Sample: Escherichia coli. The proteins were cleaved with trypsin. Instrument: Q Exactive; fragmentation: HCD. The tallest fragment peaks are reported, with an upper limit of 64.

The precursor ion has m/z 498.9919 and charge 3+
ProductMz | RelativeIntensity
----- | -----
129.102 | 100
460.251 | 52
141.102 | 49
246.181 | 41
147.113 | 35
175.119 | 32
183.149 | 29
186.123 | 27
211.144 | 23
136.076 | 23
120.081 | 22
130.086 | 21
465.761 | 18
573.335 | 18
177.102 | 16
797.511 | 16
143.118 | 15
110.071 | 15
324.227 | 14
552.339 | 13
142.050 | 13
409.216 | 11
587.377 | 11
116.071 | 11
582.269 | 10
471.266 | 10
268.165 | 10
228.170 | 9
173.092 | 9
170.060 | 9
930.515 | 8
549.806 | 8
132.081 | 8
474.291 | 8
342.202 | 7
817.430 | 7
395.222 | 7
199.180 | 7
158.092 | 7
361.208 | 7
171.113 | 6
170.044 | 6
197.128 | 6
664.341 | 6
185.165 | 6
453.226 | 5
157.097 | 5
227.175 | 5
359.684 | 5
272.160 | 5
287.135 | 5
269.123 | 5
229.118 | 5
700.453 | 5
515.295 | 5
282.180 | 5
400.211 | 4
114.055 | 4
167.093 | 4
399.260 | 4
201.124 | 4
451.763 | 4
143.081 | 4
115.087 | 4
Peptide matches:
1. (cam)-KLTAVKPIIIDVK (favoured)
2. K(cam)LTAVKPIIIDVK (outside chance)
The fragments leave the site open.
Protein's organism: Escherichia coli | Neutral mass: 1493.954 Da
Labelled peaks under the best match: y1 = 147.11, y2 = 246.18, y3 = 361.21, y4 = 474.29, y5 = 587.38, y6 = 700.45, y7 = 797.51, y7 2+ = 399.26, b1 = 186.12, y1-H2O = 129.10, y1-NH3 = 130.09, y2-H2O = 228.17, b2-NH3 = 282.18, b2-H2O 2+ = 141.10, internal-TAV = 272.16, internal-PII = 324.23, internal-IID = 342.20, internal-PIIID = 552.34